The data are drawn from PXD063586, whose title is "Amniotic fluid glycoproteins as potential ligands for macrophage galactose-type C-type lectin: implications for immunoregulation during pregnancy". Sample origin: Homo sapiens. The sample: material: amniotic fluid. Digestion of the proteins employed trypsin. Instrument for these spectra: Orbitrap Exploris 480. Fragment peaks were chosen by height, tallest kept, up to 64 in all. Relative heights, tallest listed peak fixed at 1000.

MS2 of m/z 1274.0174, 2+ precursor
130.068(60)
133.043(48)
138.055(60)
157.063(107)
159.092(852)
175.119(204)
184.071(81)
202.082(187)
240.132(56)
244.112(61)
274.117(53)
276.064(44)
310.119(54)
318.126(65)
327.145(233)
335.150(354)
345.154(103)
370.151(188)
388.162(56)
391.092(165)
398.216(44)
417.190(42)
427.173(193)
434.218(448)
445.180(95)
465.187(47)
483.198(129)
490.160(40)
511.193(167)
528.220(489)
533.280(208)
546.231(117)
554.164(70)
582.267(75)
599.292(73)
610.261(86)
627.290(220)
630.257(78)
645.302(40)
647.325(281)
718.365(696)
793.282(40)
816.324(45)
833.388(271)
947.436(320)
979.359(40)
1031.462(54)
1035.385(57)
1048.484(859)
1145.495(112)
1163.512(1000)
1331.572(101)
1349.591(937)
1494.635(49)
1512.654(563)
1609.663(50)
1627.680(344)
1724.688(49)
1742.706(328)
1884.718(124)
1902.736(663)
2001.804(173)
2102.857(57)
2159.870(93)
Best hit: [+57.0215]-GSWGTVC[+57.0215]DDYWDTNDANVVC[+57.0215]R
P(correct): 0.70
Competing matches: none
Neutral mass: 2546.020 Da
Annotated peaks: {"imm. C(cam)": 133.043, "imm. W": 159.092, "y1": 175.119, "b2-H2O": 184.071, "b2": 202.082, "int SW": 274.117, "int C[+57.0215]D": 276.064, "y2-NH3": 318.126, "int WGT-H2O": 327.145, "y2": 335.150, "int WGT": 345.154, "b3-H2O": 370.151, "b3": 388.162, "int C[+57.0215]DD": 391.092, "y3-NH3": 417.190, "b4-H2O": 427.173, "y3": 434.218, "b4": 445.180, "int VC[+57.0215]DD": 490.160, "b5-H2O": 528.220, "b5": 546.231, "b6-H2O": 627.290, "b6": 645.302, "y5": 647.325, "y6": 718.365, "y7": 833.388, "y8": 947.436, "y9-NH3": 1031.462, "b9": 1035.385, "y9": 1048.484, "y10-H2O": 1145.495, "y10": 1163.512, "y11-H2O": 1331.572, "y11": 1349.591, "y12-H2O": 1494.635, "y12": 1512.654, "y13-H2O": 1609.663, "y13": 1627.680, "y14-H2O": 1724.688, "y14": 1742.706, "y15-H2O": 1884.718, "y15": 1902.736, "y16": 2001.804, "y17": 2102.857, "y18": 2159.870}